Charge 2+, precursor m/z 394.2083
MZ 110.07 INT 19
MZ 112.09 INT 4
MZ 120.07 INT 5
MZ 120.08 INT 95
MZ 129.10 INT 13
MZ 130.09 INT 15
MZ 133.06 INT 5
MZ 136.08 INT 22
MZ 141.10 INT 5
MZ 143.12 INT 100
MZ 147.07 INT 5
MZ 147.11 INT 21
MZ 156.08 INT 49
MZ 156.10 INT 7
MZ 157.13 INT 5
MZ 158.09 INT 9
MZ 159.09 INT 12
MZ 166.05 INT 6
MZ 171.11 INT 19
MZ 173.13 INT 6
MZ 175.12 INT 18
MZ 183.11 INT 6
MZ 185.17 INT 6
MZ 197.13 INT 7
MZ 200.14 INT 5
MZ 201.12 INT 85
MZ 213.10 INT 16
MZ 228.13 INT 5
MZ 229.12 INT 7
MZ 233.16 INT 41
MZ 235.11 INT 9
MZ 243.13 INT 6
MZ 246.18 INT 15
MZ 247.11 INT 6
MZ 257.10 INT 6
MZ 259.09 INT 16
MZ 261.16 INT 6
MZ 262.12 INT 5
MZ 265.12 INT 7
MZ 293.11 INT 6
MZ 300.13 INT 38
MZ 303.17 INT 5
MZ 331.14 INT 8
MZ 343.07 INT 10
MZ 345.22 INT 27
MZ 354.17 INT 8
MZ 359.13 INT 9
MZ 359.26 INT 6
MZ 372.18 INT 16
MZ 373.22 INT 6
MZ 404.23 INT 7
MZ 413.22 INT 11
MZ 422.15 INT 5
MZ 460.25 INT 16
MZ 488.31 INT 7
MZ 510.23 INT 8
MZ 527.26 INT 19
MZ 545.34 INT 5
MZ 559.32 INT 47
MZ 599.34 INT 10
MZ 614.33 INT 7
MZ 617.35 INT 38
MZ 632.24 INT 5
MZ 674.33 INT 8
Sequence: LFNISGH (confidence 99%)
Formula: C36H54N10O10 | Error: -0.5 ppm | Explained intensity: 31% | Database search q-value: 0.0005 | Protein: NADH dehydrogenase [ubiquinone] flavoprotein 1, mitochondrial (NDUFV1, P49821) | Location: 275-281 | Observed mass: 786.402 Da | Termini: one end was not made by the enzyme
Labelled peaks: 156.08 = y1, 213.10 = y2, 300.13 = y3, 413.22 = y4, 527.26 = y5, 674.33 = y6, 261.16 = b2, 510.23 = y5-NH3, 614.33 = b6-H2O, 233.16 = a2, 110.07 = immonium H, 120.08 = immonium F

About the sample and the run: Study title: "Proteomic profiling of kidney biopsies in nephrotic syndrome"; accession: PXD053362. organism=Homo sapiens. Sample details: material: laser-microdissected kidney biopsy tissue (FFPE); clinical group: idiopathic nephrotic syndrome. The digesting enzyme was trypsin. MS/MS on Orbitrap Exploris 480, fragmentation by HCD.